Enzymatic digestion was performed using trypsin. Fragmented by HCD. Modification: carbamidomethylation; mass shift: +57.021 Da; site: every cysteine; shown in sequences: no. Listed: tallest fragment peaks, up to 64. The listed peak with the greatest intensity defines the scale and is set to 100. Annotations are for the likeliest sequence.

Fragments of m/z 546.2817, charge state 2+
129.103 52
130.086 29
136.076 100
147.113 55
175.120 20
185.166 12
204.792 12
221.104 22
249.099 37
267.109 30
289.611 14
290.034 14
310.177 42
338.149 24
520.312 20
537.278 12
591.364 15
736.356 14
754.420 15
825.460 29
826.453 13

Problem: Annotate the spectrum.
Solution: [(129.10, "y1-H2O+"), (130.09, "y1-NH3+"), (136.08, "immonium Y"), (147.11, "y1+"), (249.10, "b2-H2O+"), (267.11, "b2+"), (310.18, "y2+"), (338.15, "b3+"), (520.31, "y4+"), (537.28, "precursor-H2O++"), (754.42, "y6+"), (825.46, "y7+")]

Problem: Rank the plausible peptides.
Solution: EHAYAPIYK
Match probability: 99%

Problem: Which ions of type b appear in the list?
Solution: b2 and b3.